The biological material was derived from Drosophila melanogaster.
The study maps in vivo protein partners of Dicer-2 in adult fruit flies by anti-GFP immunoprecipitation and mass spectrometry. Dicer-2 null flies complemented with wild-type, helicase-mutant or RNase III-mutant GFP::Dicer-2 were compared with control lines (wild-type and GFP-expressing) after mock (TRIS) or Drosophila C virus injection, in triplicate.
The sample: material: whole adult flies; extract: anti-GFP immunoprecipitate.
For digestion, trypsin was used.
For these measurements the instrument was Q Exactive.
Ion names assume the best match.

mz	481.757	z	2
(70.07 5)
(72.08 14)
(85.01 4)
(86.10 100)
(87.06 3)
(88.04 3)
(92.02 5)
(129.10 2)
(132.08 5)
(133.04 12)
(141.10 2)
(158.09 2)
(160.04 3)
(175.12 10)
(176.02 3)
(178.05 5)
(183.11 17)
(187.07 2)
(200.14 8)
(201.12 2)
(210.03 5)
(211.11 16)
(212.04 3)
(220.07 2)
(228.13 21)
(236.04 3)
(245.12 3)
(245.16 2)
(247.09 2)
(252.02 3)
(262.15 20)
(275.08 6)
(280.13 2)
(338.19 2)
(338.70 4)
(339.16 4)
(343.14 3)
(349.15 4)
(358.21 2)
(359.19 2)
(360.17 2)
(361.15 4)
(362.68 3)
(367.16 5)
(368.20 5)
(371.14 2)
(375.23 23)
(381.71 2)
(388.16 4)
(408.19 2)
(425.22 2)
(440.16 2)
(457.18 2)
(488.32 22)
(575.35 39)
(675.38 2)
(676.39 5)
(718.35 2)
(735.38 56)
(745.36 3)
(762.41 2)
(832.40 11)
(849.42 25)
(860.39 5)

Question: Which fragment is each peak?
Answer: 86.10 Imm-L/I, 87.06 Imm-N, 133.04 Imm-C(cam), 158.09 y1-NH3, 175.12 y1, 183.11 SL-H2O internal, 200.14 a2, 201.12 SL internal, 211.11 b2-NH3, 228.13 b2, 245.12 y2-NH3, 247.09 NC(+57.02)-CO internal, 262.15 y2, 275.08 NC(+57.02) internal, 343.14 C(+57.02)SL-H2O internal, 358.21 y3-NH3, 359.19 y6-H2O++, 360.17 a3, 361.15 C(+57.02)SL internal, 368.20 y6++, 371.14 b3-NH3, 375.23 y3, 388.16 b3, 425.22 y7++, 457.18 b4-H2O, 488.32 y4, 575.35 y5, 718.35 y6-NH3, 735.38 y6, 832.40 y7-NH3, 849.42 y7

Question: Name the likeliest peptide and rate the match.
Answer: LNC(+57.02)SLLSR (high)

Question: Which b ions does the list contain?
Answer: b2 and b3.

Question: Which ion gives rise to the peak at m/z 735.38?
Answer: The peak at m/z 735.38 comes from y6, that is, the last 6 residues (CSLLSR), charge 1+.